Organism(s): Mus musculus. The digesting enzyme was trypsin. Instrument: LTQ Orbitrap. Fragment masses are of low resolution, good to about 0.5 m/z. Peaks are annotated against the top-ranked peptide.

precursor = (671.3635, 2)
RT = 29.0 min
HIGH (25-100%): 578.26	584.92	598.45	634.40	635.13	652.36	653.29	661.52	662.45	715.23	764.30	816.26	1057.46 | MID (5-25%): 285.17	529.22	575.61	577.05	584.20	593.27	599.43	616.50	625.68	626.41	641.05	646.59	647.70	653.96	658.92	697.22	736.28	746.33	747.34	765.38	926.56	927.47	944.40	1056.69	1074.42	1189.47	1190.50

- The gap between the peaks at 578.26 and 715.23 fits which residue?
  The spacing of 136.97 matches histidine (H), whose residue mass is 137.06.

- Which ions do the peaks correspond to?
  285.17 is b3; 529.22 is y9 2+; 578.26 is y5; 584.20 is y10-H2O 2+; 593.27 is y10 2+; 662.45 is precursor-H2O 2+; 697.22 is y6-H2O; 715.23 is y6; 736.28 is a7; 746.33 is b7-H2O; 764.30 is b7; 765.38 is b7 13C; 816.26 is y7; 944.40 is y8; 1057.46 is y9; 1074.42 is b10; 1189.47 is b11; 1190.50 is b11 13C

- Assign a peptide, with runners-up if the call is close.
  {"GVQLQTHPNVDK[Label:13C(6)]": "99%"}

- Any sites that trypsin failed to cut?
  No missed sites.